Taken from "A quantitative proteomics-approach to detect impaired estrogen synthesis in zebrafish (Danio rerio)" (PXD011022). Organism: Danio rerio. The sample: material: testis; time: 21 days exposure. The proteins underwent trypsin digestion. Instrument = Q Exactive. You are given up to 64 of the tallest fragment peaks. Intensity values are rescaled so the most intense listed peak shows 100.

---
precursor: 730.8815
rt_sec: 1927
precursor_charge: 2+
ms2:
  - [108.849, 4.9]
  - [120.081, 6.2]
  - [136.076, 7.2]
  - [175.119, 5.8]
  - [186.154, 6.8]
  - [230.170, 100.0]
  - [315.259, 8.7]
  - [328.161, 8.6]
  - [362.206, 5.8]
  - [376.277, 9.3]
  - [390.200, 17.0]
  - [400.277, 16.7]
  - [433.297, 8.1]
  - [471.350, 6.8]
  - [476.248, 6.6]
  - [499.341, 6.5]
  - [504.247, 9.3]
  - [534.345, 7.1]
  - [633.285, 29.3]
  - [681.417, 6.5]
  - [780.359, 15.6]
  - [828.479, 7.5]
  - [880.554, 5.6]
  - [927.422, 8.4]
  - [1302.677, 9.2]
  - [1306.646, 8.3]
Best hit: (tmt)-C(cam)NEFFTGK(tmt)
Match confidence: 99%
Other possibilities: none close
PTMs: a TMT 6/10/11-plex tag on the N-terminus, carbamidomethylation on C1 and a TMT 6/10/11-plex tag on K8; Molecular formula: C60[13C]8H103N13[15N]2O18S; Theoretical neutral mass: 1459.7535 Da; Precursor mass error: -3.5 ppm; Bond coverage: 7 of 7; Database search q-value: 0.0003; Taxon: Danio rerio; Specificity: one end was not made by the enzyme; Order not shown by the fragments: none
Ions assigned: 376.277 -> y1, 433.297 -> y2, 534.345 -> y3, 681.417 -> y4, 828.479 -> y5, 390.200 -> b1, 504.247 -> b2, 633.285 -> b3, 780.359 -> b4, 927.422 -> b5, 362.206 -> a1, 476.248 -> a2, 120.081 -> Imm-F, 230.170 -> intact tag